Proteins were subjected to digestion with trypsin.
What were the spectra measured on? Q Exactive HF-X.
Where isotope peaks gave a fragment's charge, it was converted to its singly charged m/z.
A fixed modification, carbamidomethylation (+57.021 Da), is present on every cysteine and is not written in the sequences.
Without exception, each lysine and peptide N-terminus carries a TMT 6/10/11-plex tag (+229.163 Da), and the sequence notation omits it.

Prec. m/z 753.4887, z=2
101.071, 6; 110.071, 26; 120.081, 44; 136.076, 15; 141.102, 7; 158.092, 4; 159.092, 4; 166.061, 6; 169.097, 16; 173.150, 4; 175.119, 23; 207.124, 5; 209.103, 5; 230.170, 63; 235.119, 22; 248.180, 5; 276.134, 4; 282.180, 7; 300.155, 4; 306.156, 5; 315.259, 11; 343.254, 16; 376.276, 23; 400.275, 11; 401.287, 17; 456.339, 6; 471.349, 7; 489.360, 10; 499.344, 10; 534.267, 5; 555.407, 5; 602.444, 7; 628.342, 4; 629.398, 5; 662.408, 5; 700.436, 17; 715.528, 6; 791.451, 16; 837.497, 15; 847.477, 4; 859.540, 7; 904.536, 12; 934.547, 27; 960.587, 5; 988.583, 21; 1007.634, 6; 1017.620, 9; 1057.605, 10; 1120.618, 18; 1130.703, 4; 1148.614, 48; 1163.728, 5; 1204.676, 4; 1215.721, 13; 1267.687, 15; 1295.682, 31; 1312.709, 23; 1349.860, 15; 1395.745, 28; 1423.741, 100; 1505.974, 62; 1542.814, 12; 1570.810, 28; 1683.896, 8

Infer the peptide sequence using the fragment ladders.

Precursor: m/z 753.4887; charge: 2+; neutral mass: 1504.963 Da.

Reading from the C-terminal end, the y series starts at water plus a proton (19.018):
y1 376.276: +357.258 = K(+229.16)
y2 489.360: +113.084 = L/I
y3 602.444: +113.084 = L/I
y4 715.528: +113.084 = L/I
y6 1007.634: +292.106 = maybe E + Y; order not shown
y 1163.728: +156.094 = maybe R, or G + V; order not shown
From the end of the y ladder to the whole peptide (MH+): 342.24 = L/I with the terminal +229.16

From the N-terminus, the b series, with one proton (1.007) as its origin:
b1 343.254: +342.247 = L/I with the terminal +229.16
b2 400.275: +57.021 = G
b3 499.344: +99.069 = V
b4 662.408: +163.064 = Y
b5 791.451: +129.043 = E
b6 904.536: +113.085 = L/I
b7 1017.620: +113.084 = L/I
b8 1130.703: +113.083 = L/I
Step from the final b ion to the whole peptide (MH+ - H2O): 357.26 = K(+229.16)

The sequence assigned to this spectrum is LGVYELLLK, and its computed mass is 1504.963 Da. Note that the steps do not separate L from I.

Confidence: secure
Peak annotations:
376.276	y1
489.360	y2
602.444	y3
715.528	y4
1007.634	y6
1163.728	y8
343.254	b1
400.275	b2
499.344	b3
662.408	b4
791.451	b5
904.536	b6
1017.620	b7
1130.703	b8
315.259	a1
471.349	a3
1505.974	p
136.076	immonium Y
230.170	whole tag